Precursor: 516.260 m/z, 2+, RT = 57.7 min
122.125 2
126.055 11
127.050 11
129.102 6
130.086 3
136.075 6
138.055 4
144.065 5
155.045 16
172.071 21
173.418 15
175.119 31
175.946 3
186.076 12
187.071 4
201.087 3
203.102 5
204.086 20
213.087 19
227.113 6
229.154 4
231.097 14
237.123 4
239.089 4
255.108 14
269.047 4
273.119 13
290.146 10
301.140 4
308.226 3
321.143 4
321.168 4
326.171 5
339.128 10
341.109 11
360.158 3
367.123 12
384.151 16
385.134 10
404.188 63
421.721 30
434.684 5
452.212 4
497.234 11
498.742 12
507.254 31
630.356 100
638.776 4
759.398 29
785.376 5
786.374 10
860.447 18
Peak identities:
- 175.12: y1 +R
- 290.15: y2 +D
- 404.19: y3 +N
- 630.36: y5 +LI
- 759.40: y6 +E
- 860.45: y7 +T
- 172.07: b2 +GN
- 273.12: b3 +T
- 421.72: y7-H2O++
- 155.05: b2-NH3
- 255.11: b3-H2O
- 384.15: b4-H2O
- 385.13: b4-NH3
- 497.23: b5-H2O
- 507.25: precursor-H2O++
- 203.10: int(TE-CO)
- 213.09: int(TE-H2O)
- 231.10: int(TE)
Peptide call: GNTELINDR (confidence 99%)
Mods: none
Intensity explained: 67%
Bond coverage: 6 of 8
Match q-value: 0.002
Observed mass: 1030.505 Da
Order taken from the database: G1-N2

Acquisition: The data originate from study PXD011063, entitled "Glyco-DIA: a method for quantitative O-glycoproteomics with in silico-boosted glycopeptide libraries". Sample from Homo sapiens. Cleavage enzyme: trypsin. Recorded with HCD fragmentation (instrument: Orbitrap Fusion).